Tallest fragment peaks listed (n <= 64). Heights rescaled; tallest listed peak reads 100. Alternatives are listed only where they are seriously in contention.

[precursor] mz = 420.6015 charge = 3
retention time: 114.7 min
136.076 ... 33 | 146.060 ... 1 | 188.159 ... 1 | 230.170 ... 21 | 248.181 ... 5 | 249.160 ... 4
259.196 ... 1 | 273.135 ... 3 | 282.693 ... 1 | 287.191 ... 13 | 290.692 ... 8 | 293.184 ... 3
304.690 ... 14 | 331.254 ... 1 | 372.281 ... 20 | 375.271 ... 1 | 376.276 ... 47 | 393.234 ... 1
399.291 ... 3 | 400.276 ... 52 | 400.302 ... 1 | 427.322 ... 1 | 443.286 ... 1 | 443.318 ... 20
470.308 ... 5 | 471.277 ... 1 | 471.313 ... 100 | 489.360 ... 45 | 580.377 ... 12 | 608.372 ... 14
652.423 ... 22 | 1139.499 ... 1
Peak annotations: [(136.076, "immonium Y"), (230.170, "tag ion"), (259.196, "a1"), (287.191, "b1"), (304.690, "b4++"), (372.281, "a2"), (376.276, "y1"), (400.276, "b2"), (443.318, "a3"), (471.313, "b3"), (489.360, "y2"), (580.377, "a4"), (608.372, "b4"), (652.423, "y3")]
Top candidate: [TMT6plex]-GLAHYLK[TMT6plex] - 0.99
PTMs: a TMT 6/10/11-plex tag on the N-terminus and a TMT 6/10/11-plex tag on K7
Calculated mass: 1258.7803 Da
Matched intensity: 90%
Protein match: Transcription elongation factor A protein-like 4 (TCEAL4, Q96EI5)
Measured neutral mass: 1258.783 Da

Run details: Species of origin: Homo sapiens. Sample conditions: material: lung tissue; clinical group: never-smoker lung adenocarcinoma without EGFR or ALK alteration; extract: tryptic peptides, high-pH reversed-phase fraction, global proteome; fraction: 23. The peptides result from digestion with trypsin. Spectra from Q Exactive, fragmentation method HCD.